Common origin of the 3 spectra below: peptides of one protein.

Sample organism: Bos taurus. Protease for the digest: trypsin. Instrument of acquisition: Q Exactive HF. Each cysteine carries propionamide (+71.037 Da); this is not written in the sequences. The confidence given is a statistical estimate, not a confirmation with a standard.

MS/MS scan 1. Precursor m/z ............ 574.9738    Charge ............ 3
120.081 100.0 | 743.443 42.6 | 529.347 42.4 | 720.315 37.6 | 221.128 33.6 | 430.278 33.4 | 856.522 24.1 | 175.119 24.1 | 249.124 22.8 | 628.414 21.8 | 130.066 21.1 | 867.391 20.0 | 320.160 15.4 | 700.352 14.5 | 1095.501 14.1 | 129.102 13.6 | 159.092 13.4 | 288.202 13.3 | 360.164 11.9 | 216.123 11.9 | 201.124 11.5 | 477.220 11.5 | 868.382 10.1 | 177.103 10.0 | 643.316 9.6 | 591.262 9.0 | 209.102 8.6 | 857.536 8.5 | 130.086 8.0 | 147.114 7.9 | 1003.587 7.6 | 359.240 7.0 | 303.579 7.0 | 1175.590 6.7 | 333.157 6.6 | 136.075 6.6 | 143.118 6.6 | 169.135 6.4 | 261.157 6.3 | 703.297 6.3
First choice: HAPGNWGFLDVVAALR [confident, 99%]
Identified fragments: y1 175.119, y2 288.202, y3 359.240, y4 430.278, y5 529.347, y6 628.414, y7 743.443, y8 856.522, y9 1003.587, b2 209.102, b5 477.220, b7 720.315, b8 867.391, b10 1095.501, b7-NH3 703.297, Imm-F 120.081, Imm-W 159.092

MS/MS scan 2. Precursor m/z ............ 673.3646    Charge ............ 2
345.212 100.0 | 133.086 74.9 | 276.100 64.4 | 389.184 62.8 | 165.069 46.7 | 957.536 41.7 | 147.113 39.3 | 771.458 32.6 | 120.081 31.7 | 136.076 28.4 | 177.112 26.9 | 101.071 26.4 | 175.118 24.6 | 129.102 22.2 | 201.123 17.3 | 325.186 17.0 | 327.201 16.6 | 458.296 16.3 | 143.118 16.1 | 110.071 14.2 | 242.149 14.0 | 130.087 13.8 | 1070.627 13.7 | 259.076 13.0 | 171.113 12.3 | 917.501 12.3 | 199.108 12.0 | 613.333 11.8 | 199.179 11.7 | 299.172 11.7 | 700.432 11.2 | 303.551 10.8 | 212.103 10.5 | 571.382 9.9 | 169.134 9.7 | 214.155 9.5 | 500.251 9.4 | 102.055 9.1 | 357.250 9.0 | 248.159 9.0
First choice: M[Oxidation]QLWAEILPTK [confident, 99%]
Identified fragments: y1 147.113, y2 248.159, y3 345.212, y4 458.296, y5 571.382, y7 771.458, y8 957.536, y9 1070.627, b2 276.100, b3 389.184, y1-H2O 129.102, y1-NH3 130.087, y3-H2O 327.201, b2-CH4SO 212.103, b2-NH3 259.076, b3-CH4SO 325.186, internal PT-CO 171.113, internal PT 199.108, internal QL-CO 214.155, internal QL 242.149, internal LWAE 500.251, Imm-Q 101.071, Imm-E 102.055

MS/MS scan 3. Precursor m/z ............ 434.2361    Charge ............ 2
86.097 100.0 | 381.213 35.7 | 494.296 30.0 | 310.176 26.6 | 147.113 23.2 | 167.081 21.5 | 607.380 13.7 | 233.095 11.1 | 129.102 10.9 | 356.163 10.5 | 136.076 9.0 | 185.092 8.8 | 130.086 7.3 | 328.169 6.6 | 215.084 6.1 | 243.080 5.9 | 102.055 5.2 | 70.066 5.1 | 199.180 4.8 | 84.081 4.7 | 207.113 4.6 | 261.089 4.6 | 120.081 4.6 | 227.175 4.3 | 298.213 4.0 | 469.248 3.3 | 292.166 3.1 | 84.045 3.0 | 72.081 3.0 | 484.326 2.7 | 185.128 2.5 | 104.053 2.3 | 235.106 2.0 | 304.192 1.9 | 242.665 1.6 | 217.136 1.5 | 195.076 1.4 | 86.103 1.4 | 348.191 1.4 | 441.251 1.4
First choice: EMILAYK [confident, 99%]
Identified fragments: y1 147.113, y2 310.176, y3 381.213, y4 494.296, y5 607.380, y5++ 304.192, b2 261.089, y1-H2O 129.102, y1-NH3 130.086, y2-H2O 292.166, b2-H2O 243.080, b3-H2O 356.163, b4-H2O 469.248, a1 102.055, a2 233.095, internal LA 185.128, internal IL-CO 199.180, internal AY-CO 207.113, internal IL 227.175, internal AY 235.106, internal ILA 298.213, internal LAY 348.191, Imm-E-H2O 84.045, Imm-K-NH3 84.081, Imm-L/I 86.097, Imm-M 104.053, Imm-Y 136.076

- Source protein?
  Carboxylic ester hydrolase (CES3, F1MI11).

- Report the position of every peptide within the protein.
  HAPGNWGFLDVVAALR (195-210), EMILAYK (303-309), MQLWAEILPTK (546-556).

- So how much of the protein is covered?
  Out of 573 residues, 34; that is 6%.